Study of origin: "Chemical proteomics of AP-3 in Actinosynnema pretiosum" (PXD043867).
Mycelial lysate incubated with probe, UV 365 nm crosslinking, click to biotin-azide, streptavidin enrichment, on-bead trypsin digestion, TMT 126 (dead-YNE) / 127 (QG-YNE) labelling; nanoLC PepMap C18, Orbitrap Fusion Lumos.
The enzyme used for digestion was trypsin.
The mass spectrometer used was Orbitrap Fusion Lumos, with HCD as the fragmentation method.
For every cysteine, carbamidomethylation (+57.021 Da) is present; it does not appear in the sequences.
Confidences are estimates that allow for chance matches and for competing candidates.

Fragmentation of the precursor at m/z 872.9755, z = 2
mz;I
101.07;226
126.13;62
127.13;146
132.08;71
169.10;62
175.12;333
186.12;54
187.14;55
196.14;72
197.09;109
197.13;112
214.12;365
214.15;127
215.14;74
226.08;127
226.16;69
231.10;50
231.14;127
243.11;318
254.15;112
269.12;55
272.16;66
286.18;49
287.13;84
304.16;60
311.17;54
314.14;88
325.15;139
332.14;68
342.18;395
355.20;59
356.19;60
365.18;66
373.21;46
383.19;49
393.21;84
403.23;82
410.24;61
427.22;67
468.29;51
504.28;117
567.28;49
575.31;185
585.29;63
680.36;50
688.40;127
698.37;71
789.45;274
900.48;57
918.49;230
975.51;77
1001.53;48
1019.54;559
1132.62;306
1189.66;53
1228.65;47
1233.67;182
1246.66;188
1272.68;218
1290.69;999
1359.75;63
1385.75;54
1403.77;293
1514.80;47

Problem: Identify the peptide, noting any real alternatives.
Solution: VNQIGTLTETLATVER
Probability: 99%

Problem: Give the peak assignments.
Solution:
1290.69  y(12)
1019.54  y(9)
342.18  b(3)
214.12  b(2)
175.12  y(1)
243.11  int NQ
1132.62  y(10)
1403.77  y(13)
789.45  y(7)
918.49  y(8)
101.07  imm. Q
1272.68  y(12)-H2O
575.31  y(5)
1233.67  y(11)
325.15  b(3)-NH3
688.40  y(6)
504.28  y(4)
197.13  int TL-H2O
254.15  int IGT-H2O
197.09  b(2)-NH3
314.14  int TET-H2O
287.13  y(2)-NH3
403.23  y(3)
215.14  int TL
332.14  int TET
272.16  int IGT
356.19  int NQI
304.16  y(2)
900.48  y(8)-H2O
187.14  int TL-CO
186.12  a(2)
231.10  int TE
286.18  int TLA
1001.53  y(9)-H2O
1514.80  y(14)-NH3
373.21  int GTLT

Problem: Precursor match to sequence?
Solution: Referenced to the computed m/z of 872.9756, the error is -0.1 ppm.

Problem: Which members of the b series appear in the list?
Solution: b2 and b3.

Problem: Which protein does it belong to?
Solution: Enolase (eno, A0AA45R5H9), residues 338 to 353.